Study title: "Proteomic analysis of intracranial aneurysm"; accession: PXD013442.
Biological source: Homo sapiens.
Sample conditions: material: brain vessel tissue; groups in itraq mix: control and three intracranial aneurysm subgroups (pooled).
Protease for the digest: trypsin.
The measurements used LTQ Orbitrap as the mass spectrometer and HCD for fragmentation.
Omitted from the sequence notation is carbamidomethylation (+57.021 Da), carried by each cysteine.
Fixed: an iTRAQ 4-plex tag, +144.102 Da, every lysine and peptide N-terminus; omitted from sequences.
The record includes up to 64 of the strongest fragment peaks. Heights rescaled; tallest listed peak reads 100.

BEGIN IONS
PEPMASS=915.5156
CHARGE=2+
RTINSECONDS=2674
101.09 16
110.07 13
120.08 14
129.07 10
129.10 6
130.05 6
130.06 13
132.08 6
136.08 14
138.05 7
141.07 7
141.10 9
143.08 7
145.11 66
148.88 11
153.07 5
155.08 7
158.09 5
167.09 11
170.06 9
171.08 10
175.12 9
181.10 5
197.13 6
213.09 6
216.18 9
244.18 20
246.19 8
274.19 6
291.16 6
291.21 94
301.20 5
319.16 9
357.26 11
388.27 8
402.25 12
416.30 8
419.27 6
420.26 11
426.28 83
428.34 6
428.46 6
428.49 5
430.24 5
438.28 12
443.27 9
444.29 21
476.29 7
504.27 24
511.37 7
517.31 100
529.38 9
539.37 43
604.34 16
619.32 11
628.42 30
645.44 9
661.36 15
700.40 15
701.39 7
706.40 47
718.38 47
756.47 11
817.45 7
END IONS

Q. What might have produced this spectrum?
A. VLSLAQEQVGGSPEK
Confidence: 99%
Other possibilities: none found

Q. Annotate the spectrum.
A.
- 145.11: intact tag
- 216.18: a1
- 244.18: b1
- 274.19: y1-NH3
- 291.21: y1
- 357.26: b2
- 402.25: y2-H2O
- 416.30: a3
- 420.26: y2
- 426.28: b3-H2O
- 444.29: b3
- 517.31: y3
- 539.37: b4-H2O
- 604.34: y4
- 628.42: b5
- 661.36: y5
- 718.38: y6
- 756.47: b6
- 817.45: y7

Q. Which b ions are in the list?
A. b1, b2, b3, b5 and b6.

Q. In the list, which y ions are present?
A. y1, y2, y3, y4, y5, y6 and y7.